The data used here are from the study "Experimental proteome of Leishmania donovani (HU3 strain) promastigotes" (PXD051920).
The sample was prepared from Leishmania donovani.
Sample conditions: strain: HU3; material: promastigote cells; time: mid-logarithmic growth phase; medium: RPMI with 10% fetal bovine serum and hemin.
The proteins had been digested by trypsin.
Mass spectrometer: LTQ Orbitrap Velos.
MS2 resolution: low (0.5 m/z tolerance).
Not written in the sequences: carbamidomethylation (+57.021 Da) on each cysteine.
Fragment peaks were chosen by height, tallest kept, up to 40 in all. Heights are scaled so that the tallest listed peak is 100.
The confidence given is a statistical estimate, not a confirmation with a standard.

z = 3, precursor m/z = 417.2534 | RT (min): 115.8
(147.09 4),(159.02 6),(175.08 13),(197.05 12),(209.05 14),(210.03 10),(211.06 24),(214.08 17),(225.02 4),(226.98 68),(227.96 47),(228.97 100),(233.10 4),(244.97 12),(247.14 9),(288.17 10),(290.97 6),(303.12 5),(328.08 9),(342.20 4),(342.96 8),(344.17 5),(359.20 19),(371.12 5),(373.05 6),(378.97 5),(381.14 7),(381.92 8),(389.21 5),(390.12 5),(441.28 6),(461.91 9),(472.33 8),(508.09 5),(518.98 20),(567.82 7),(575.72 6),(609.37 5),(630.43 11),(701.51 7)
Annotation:
mz,ion
518.98,y9(2+)
359.20,y3
214.08,b2
175.08,y1
197.05,b2-17
288.17,y2
461.91,y8(2+)
328.08,b3
472.33,y4
441.28,b4
575.72,y10(2+)
609.37,y5
342.20,y3-17
Leading candidate: VNNLLSHIAIR, low, 50%; alternatively VNNLLSHIALR, low, 50%
The I/L forms fit the peaks equally well.